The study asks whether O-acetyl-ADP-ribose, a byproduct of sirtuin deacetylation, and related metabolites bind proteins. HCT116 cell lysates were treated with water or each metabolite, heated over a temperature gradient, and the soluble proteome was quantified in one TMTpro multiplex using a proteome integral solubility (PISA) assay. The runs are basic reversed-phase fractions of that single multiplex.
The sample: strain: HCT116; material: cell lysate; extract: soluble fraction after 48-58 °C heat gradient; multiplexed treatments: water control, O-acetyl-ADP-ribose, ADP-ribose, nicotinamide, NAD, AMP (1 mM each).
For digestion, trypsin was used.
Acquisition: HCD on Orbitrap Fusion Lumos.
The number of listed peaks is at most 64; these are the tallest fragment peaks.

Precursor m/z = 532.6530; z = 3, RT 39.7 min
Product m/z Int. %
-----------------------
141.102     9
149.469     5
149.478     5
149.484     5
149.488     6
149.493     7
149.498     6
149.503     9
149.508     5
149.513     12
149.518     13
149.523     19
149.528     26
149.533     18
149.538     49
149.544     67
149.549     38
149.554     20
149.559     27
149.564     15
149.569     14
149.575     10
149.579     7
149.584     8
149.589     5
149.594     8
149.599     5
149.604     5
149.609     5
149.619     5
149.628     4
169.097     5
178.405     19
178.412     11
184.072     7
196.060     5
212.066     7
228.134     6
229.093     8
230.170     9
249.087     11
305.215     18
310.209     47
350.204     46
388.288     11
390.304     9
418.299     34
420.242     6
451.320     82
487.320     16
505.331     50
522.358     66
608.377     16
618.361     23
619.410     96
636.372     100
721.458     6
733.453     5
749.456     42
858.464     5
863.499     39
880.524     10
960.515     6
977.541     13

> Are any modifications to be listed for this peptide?
Modified: yes (a TMTpro tag on the N-terminus and a TMTpro tag on K9).

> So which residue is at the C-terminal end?
K (lysine).

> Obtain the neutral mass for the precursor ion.
1594.937 Da, calculated as (m/z − 1.00728) × 3.

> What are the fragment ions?
141.10 → int. PA-CO
169.10 → int. PA
228.13 → int. IN
229.09 → int. NN
305.22 → whole tag
310.21 → y3²⁺
390.30 → a1
418.30 → b1
451.32 → y1
487.32 → b2-H2O
505.33 → b2
522.36 → y2
608.38 → a3
618.36 → b3-H2O
619.41 → y3
636.37 → b3
721.46 → a4
733.45 → y4
749.46 → b4
863.50 → b5
960.52 → b6-NH3
977.54 → b6

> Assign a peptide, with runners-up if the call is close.
(+304.21)-ISMINNPAK(+304.21), 99%

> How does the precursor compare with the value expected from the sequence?
Expected m/z 532.6527; deviation +0.6 ppm.